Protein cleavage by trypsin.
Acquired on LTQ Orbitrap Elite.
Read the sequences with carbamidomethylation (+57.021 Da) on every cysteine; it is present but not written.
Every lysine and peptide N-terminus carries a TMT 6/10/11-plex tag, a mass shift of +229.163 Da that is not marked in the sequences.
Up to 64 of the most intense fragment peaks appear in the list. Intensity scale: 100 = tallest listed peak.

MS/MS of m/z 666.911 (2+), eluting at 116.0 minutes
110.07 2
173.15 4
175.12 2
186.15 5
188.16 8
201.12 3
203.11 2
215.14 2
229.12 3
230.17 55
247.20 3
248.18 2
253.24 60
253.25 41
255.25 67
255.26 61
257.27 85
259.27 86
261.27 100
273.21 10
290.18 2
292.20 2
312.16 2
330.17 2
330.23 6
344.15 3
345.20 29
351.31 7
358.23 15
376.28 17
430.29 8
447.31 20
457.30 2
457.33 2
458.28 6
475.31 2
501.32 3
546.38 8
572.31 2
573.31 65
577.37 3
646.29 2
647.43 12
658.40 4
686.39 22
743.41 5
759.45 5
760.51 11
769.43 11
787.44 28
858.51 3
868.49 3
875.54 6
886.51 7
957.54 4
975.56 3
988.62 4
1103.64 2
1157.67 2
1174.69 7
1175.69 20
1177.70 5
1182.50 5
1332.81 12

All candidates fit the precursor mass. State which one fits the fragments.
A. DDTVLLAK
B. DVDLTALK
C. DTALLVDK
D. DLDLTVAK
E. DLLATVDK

The answer is D, DLDLTVAK.

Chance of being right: 99%
Annotated peaks:
whole tag 230.17
int. DLT-H2O 312.16
int. DLT 330.17
b(1)+ 345.20
y(1)+ 376.28
a(2)+ 430.29
y(2)+ 447.31
b(2)+ 458.28
y(3)+ 546.38
b(3)+ 573.31
y(4)+ 647.43
p-NH3++ 658.40
b(4)+ 686.39
a(5)+ 759.45
y(5)+ 760.51
b(5)-H2O+ 769.43
b(5)+ 787.44
y(6)-NH3+ 858.51
b(6)-H2O+ 868.49
y(6)+ 875.54
b(6)+ 886.51
b(7)+ 957.54
y(7)+ 988.62
p+ 1332.81